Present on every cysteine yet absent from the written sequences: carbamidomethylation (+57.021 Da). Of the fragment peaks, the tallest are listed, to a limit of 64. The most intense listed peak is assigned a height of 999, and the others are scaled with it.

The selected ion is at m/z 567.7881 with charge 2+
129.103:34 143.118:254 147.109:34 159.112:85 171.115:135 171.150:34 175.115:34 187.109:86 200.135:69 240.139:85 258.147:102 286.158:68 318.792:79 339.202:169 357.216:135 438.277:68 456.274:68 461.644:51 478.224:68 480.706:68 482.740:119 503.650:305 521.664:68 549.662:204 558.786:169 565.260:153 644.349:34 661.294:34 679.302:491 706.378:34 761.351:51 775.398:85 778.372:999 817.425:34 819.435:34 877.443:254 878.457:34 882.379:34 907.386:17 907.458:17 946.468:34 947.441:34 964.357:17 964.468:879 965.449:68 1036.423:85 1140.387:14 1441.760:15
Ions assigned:
mz,ion
478.224,y4
565.260,y5 +S
679.302,y6 +N
778.372,y7 +V
877.443,y8 +V
964.468,y9 +S
482.740,y9^2
171.115,b2 +AV
258.147,b3 +S
357.216,b4 +V
456.274,b5 +V
661.294,y6-H2O
761.351,y7-NH3
946.468,y9-H2O
947.441,y9-NH3
240.139,b3-H2O
339.202,b4-H2O
438.277,b5-H2O
143.118,a2
558.786,precursor-H2O^2
159.112,internal-VS-CO
187.109,internal-VS
What it could be:
#1 AVSVVNSSSER: 99%
PTMs: none
Calculated monoisotopic mass: 1133.5677 Da
Explained intensity: 74%
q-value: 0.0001
Source protein: Molybdopterin biosynthesis protein CNX1 (CEY00_Acc26193, A0A2R6PQV4)

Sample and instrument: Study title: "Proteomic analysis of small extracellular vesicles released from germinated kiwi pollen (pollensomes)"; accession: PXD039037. The sample was obtained from Actinidia chinensis. Extracellular vesicles (pollensomes) were isolated from the medium of kiwi pollen germinated in vitro and profiled by proteomics. The aim was to characterise the vesicle proteome and its markers such as ALIX homolog. EVs pelleted by ultracentrifugation (100000 g) from germination medium, lysed in RIPA, S-trap trypsin digestion, RP-HPLC (C18 microflow) on TripleTOF 6600+, data-dependent acquisition (Top 30). Experimental condition: material: extracellular vesicles from pollen; treatment: germinated pollen; medium: germination medium (10% sucrose, boric acid, calcium nitrate). Cleavage enzyme: trypsin. Spectrometer: TripleTOF 6600.